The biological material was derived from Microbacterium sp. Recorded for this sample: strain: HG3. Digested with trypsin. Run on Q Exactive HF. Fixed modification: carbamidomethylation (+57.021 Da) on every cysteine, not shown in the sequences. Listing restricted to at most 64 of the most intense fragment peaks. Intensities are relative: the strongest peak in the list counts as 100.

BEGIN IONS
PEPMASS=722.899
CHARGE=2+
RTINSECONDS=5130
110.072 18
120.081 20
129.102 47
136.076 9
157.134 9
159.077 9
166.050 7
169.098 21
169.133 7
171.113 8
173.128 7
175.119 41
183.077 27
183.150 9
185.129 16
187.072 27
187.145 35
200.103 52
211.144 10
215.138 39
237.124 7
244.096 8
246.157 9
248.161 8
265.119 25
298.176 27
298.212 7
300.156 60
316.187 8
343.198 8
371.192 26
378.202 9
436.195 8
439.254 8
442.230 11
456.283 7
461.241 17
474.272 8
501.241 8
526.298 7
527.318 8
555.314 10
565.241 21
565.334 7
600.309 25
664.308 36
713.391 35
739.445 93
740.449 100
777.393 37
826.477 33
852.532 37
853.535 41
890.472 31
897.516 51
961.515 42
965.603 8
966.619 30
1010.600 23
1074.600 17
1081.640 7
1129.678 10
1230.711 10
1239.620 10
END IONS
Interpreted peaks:
- 175.12: y1 +R
- 436.20: y3 +NM(ox)
- 565.24: y4 +E
- 664.31: y5 +V
- 777.39: y6 +L
- 890.47: y7 +I
- 961.52: y8 +A
- 1074.60: y9 +L
- 187.07: b2 +GE
- 300.16: b3 +L
- 371.19: b4 +A
- 555.31: b6 +LA
- 501.24: y4-CH4SO
- 600.31: y5-CH4SO
- 713.39: y6-CH4SO
- 826.48: y7-CH4SO
- 897.52: y8-CH4SO
- 1010.60: y9-CH4SO
- 1081.64: y10-CH4SO
- 159.08: a2
- 343.20: a4
- 527.32: a6
- 298.21: internal-LAL
Peptide: GELALAILVENM(ox)R - 0.90
Chemical formula: C62H109N17O20S
Share of listed intensity explained: 40%
Cleavages seen: 10 of 12
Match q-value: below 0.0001
Measured neutral mass: 1443.783 Da